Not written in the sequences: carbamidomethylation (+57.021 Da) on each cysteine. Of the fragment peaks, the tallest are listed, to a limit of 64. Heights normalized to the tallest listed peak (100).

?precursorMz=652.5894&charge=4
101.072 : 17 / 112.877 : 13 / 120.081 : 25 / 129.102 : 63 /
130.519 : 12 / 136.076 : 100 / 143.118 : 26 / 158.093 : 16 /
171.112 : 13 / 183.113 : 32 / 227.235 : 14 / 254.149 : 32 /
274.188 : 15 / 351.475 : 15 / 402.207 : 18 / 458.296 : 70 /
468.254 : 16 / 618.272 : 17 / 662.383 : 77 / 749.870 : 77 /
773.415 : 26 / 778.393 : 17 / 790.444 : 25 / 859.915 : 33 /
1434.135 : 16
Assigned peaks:
| m/z | ion |
|---|---|
| 136.076 | immonium Y |
| 662.383 | y6 |
| 749.870 | b15++ |
| 458.296 | y4 |
| 129.102 | y1-H2O |
| 859.915 | b17++ |
| 183.113 | b2 |
| 254.149 | b3 |
| 143.118 | AV-CO internal |
| 773.415 | y7-NH3 |
| 120.081 | immonium F |
| 790.444 | y7 |
| 101.072 | immonium Q |
| 171.112 | AV internal |
Best candidate: [Delta:H(2)C(2)]-VGAVDADKHHSLGGQYGVQGFPTIK
Est. probability: 0.35
Lower-ranked matches: something else, probability 0.65
Precursor neutral mass: 2606.328 Da

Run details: The sample is from Homo sapiens. Conditions of this sample: run type: fraction series; material: kidney cortex biopsy, pooled; fraction: gel slice 14. Protease for the digest: trypsin. The instrument used was Q Exactive HF.